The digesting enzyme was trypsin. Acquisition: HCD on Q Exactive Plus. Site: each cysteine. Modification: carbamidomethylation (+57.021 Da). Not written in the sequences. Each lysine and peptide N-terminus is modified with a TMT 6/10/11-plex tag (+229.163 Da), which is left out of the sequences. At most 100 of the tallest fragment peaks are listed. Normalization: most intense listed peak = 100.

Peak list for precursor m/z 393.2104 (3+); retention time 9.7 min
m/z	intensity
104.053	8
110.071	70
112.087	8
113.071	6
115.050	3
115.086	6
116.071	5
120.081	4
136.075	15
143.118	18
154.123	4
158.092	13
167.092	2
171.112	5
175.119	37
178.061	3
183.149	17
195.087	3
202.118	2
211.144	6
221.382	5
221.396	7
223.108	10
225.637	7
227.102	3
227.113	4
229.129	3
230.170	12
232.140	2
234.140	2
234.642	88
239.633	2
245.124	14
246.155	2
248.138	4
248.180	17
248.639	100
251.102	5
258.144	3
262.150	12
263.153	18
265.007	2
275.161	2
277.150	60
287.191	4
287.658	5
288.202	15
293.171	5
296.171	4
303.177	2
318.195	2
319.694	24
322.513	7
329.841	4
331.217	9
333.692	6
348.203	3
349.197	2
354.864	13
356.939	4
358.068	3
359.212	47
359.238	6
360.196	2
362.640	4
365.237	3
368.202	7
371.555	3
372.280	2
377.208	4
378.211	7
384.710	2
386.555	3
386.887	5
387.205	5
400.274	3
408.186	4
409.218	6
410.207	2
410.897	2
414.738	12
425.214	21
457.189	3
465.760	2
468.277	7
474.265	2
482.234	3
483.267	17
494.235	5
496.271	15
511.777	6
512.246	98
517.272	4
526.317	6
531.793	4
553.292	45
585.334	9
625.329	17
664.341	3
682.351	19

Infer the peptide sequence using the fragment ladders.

Precursor at m/z 393.2104 and 3+, hence neutral mass 1176.609 Da.

Starting from water plus a proton (19.018), the y series reads from the C-terminus:
y1 175.119: +156.101 = R
y2 262.150: +87.031 = S
y3 425.214: +163.064 = Y
y4 512.246: +87.032 = S
y5 625.329: +113.083 = L/I
y6 682.351: +57.022 = G
MH+ - last y ion: 495.27 = a gap consistent with E + H, after taking off the terminal +229.16

b series, N-terminal residue first, counted from a proton (1.007):
b1 359.212: +358.205 = E with the terminal +229.16
b2 496.271: +137.059 = H
b3 553.292: +57.021 = G

EHGLSYSR, calculated mass 1176.609 Da, is the peptide that was matched. The mass differences alone cannot distinguish L from I.

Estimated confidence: very high
Interpreted peaks: 248.639 (b2^2) | 512.246 (y4) | 110.071 (imm. H) | 277.150 (b3^2) | 359.212 (b1) | 553.292 (b3) | 175.119 (y1) | 425.214 (y3) | 682.351 (y6) | 143.118 (int GL-CO) | 625.329 (y5) | 496.271 (b2) | 136.075 (imm. Y) | 245.124 (y2-NH3) | 158.092 (y1-NH3) | 230.170 (cleaved tag) | 262.150 (y2) | 223.108 (int SY-CO) | 331.217 (a1) | 112.087 (imm. R-NH3) | 368.202 (b5-H2O^2) | 468.277 (a2) | 333.692 (b4^2) | 171.112 (int GL) | 251.102 (int SY) | 387.205 (precursor-H2O^3) | 494.235 (y4-H2O) | 377.208 (b5^2) | 408.186 (y3-NH3) | 195.087 (int HG) | 664.341 (y6-H2O) | 258.144 (int GLS) | 410.207 (y7^2) | 239.633 (b2-H2O^2) | 167.092 (int HG-CO)